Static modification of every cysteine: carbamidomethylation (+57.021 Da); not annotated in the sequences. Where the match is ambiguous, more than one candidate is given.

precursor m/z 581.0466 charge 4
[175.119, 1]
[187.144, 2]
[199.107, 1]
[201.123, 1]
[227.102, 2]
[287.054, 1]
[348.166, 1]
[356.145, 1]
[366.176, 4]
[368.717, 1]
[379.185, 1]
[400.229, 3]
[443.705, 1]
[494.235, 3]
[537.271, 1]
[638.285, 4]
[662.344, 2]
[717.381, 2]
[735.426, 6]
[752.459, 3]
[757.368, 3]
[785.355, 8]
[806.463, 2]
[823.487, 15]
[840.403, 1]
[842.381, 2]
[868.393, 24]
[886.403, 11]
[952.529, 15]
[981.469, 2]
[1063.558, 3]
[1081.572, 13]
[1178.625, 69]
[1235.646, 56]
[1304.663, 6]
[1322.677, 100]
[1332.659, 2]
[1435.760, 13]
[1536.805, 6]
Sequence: N[Deamidated]LHQSGFTLSGPEEAPVRPAGR
Confidence: secure, 98%
Mods: deamidation on N1
Formula: C100H157N31O33
Theoretical neutral mass: 2320.1560 Da
Precursor mass error: +0.6 ppm
Backbone bonds with an ion: 13 of 21
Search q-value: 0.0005
Interpreted peaks: 1322.677: y13, 1178.625: y11, 1235.646: y12, 868.393: b8-H2O, 952.529: y9, 823.487: y8, 1435.760: y14, 1081.572: y10, 886.403: b8, 785.355: b7, 1304.663: y13-H2O, 735.426: y7-NH3, 1536.805: y15, 638.285: b6, 366.176: b3, 400.229: y4, 494.235: b4, 1063.558: y10-H2O, 806.463: y8-NH3, 227.102: int. PE, 981.469: b9-H2O, 348.166: b3-H2O, 175.119: y1, 199.107: int. PE-CO, 443.705: b8²⁺, 201.123: a2, 356.145: int. PEE

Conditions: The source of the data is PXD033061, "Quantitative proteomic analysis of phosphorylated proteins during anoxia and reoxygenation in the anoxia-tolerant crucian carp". The material is from Carassius carassius. Recorded for this sample: material: brain; extract: phosphopeptides (TiO2 enrichment). The protease here was trypsin. The experiment used Q Exactive as its mass spectrometer.